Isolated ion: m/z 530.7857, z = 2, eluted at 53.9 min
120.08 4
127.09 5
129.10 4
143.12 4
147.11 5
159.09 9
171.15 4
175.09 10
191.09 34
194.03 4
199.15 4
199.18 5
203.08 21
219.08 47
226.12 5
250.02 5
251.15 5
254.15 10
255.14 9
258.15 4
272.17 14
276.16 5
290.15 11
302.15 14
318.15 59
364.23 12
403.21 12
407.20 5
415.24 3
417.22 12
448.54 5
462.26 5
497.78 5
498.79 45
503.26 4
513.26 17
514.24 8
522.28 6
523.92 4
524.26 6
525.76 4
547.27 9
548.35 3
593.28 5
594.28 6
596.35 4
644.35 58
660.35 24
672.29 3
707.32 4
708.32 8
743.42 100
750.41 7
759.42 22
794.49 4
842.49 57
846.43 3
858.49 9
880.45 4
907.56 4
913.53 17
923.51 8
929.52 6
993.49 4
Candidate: M(+15.99)AVVLQMPR
Match confidence: 99%
Matched intensity: 63%; Bonds covered: 6 of 8; Species: Schizosaccharomyces pombe; Precursor neutral mass: 1059.557 Da; Order taken from the database: L5-Q6, P8-R9
Marked peaks: y2 272.17 | y3 403.21 | y5 644.35 | y6 743.42 | y7 842.49 | y8 913.53 | b2 219.08 | b3 318.15 | b4 417.22 | y2-NH3 255.14 | y4-H2O 513.26 | y4-NH3 514.24 | b3-CH4SO 254.15 | a2 191.09 | a3 290.15 | p-CH4SO 2+ 498.79 | p-NH3 2+ 522.28

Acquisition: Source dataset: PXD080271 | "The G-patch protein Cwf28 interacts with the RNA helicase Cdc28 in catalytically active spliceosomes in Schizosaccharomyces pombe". Species sampled: Schizosaccharomyces pombe. The sample: strain: h- cwf28-TAP::KanMX4; genotype: Cwf28 C-terminally TAP-tagged; material: tandem affinity purification eluate from cells; treatment: bait: Cwf28-TAP; medium: YE + 5S, 32 °C; extract: tandem affinity purification, tryptic digest. enzyme=trypsin. Fragmentation: HCD; instrument: LTQ Orbitrap Elite.